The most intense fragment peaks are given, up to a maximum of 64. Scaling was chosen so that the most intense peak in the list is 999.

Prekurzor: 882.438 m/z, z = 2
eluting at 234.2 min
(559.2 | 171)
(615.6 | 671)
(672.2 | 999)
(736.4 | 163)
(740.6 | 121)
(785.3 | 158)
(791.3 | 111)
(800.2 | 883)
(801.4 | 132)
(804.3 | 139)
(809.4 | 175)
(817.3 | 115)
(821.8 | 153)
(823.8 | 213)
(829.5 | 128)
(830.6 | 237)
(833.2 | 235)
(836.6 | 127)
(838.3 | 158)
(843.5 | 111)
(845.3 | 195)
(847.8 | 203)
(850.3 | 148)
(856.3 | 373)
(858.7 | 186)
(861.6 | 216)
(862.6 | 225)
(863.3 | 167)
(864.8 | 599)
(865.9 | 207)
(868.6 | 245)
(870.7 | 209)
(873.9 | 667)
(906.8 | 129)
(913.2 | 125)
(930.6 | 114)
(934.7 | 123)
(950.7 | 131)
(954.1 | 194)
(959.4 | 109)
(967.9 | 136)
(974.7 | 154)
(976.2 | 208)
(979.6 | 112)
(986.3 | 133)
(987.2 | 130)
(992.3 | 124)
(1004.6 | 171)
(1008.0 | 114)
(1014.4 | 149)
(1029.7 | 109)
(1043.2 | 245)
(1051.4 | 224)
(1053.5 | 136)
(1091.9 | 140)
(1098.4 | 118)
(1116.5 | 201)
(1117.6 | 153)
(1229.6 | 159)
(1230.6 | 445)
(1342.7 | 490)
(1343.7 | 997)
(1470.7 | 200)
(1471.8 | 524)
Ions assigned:
b(7)	1116.5
b(8)	1229.6
b(9)	1342.7
b(10)	1470.7
b(7)-H2O	1098.4
prec-H2O++	873.9
b(7) isotope	1117.6
Call: (tmt)-LC(cam)EPEEELLQQF (medium)

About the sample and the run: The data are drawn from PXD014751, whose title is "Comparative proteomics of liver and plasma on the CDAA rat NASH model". Organism of origin: Rattus norvegicus. Digested with trypsin. Acquisition details: instrument Orbitrap Fusion Lumos, fragmentation CID. Fragments were measured at unit resolution, so match them within 0.5 m/z.